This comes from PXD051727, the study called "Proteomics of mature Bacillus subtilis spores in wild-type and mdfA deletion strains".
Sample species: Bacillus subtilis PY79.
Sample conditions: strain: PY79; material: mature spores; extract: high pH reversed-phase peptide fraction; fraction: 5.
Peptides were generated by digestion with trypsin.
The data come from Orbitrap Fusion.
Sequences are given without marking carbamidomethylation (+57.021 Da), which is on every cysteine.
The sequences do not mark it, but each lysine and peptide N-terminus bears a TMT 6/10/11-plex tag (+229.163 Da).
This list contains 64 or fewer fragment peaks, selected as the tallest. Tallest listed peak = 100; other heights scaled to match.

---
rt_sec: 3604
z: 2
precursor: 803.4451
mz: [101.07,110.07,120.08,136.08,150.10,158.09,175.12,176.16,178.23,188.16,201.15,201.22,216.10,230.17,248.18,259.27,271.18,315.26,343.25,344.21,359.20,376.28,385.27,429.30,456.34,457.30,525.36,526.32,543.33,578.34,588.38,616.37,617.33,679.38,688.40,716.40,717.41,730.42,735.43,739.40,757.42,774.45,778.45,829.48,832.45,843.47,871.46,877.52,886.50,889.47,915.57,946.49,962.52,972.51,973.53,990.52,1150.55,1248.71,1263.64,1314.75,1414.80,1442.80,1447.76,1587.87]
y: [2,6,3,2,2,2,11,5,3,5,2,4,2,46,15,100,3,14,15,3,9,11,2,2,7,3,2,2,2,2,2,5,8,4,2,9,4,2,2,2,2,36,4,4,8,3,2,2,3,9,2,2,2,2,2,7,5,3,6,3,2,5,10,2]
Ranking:
1) IICTN[Deamidated]GTISQLR (0.99)
Mods: deamidation on N5
Molecular formula: C65[13C]4H121N18[15N]O22S
Theoretical neutral mass: 1604.8759 Da
Mass error: -0.1 ppm
Bond coverage: 8 of 11
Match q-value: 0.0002
Precursor neutral mass: 1604.876 Da
Order taken from the database: I8-L11
Marked peaks: 175.12 y1; 774.45 y7; 1150.55 y10; 1263.64 y11; 343.25 b1; 456.34 b2; 616.37 b3; 717.41 b4; 832.45 b5; 889.47 b6; 990.52 b7; 158.09 y1-17; 271.18 y2-17; 757.42 y7-17; 871.46 b6-18; 972.51 b7-18; 315.26 a1; 588.38 a3; 962.52 a7; 101.07 immonium Q; 230.17 intact tag